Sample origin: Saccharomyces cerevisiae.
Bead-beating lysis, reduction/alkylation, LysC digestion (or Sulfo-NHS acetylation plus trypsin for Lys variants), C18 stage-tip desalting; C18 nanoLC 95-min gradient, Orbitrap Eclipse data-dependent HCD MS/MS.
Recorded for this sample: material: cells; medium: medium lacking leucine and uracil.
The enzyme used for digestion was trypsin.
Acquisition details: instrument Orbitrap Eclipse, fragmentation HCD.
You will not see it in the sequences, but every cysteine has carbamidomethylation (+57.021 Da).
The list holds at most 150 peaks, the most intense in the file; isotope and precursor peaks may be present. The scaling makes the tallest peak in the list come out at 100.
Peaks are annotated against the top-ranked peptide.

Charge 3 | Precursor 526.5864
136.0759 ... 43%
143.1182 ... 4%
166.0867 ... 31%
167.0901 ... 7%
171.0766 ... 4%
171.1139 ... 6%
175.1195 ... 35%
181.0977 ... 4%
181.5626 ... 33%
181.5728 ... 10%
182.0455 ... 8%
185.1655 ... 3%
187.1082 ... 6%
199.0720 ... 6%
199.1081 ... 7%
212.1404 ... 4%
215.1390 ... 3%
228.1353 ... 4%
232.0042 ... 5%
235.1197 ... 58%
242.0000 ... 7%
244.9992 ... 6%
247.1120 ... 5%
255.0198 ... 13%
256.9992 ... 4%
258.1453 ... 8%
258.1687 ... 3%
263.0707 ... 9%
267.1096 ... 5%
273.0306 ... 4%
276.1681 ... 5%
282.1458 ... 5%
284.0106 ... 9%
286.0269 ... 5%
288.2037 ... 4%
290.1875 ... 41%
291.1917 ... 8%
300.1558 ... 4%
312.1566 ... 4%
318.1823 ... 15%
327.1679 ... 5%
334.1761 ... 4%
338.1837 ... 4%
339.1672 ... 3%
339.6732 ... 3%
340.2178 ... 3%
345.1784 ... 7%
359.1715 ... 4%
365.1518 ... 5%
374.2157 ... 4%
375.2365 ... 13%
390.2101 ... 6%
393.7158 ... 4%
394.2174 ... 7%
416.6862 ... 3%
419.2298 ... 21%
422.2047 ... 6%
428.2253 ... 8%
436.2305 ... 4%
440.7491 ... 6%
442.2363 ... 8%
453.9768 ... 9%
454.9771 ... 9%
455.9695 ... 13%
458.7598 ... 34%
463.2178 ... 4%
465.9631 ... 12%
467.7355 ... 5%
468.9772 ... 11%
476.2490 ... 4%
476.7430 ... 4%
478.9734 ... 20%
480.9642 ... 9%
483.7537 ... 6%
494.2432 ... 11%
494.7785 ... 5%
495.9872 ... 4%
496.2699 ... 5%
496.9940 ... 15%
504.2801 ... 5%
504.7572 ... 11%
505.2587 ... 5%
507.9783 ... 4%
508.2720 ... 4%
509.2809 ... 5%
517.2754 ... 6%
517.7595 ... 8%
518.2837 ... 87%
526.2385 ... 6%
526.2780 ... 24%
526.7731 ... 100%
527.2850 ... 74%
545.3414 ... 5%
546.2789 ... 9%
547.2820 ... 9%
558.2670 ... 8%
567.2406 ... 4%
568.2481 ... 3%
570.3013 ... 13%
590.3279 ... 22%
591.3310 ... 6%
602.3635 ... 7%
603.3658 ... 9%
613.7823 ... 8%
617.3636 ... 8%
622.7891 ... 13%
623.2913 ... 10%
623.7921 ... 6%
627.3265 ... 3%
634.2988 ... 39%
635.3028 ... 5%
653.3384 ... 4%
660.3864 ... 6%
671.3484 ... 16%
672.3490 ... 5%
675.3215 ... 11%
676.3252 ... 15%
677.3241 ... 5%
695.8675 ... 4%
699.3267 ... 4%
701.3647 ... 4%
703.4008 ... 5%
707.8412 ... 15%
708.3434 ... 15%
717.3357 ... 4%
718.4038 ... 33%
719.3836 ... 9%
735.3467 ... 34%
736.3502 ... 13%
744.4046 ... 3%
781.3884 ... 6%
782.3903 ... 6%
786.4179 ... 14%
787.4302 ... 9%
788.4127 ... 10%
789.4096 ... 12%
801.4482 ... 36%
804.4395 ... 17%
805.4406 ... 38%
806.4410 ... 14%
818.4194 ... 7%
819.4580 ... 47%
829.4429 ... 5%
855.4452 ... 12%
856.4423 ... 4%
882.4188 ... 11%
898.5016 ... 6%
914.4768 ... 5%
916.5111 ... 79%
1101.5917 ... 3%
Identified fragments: 136.0759: Imm-Y | 143.1182: Imm-K(ac) | 175.1195: y1 | 334.1761: b2 | 390.2101: y3 | 428.2253: y7^2 | 463.2178: b3 | 558.2670: y9^2 | 590.3279: y5 | 591.3310: y5 isotope | 613.7823: y10-H2O^2 | 622.7891: y10^2 | 623.2913: y10^2 isotope | 623.7921: y10^2 2nd isotope | 699.3267: y11-NH3^2 | 701.3647: y6-NH3 | 707.8412: y11^2 | 708.3434: y11^2 isotope | 855.4452: y7 | 856.4423: y7 isotope
Proposed peptide: YK[Acetyl]EEMHQSLSQR
Reliability: probable, 90%
Modified residues: acetylation on K2 | Elemental formula: C66H104N20O23S | Mass error: +4.4 ppm | Share of listed intensity explained: 13% | Backbone bonds with an ion: 7 of 11 | From protein: Serine/threonine-protein kinase BUR1 (SGV1, P23293) | Neutral mass: 1576.737 Da | Order taken from the database: E4-M5, H6-Q7, S8-L9, S10-Q11
Probably mixed in: HPTTIESLR, 2+, precursor 527.29. Ions: 235.1197: b2 | 288.2037: y2 | 375.2365: y3 | 504.2801: y4 | 617.3636: y5 | 819.4580: y7 | 916.5111: y8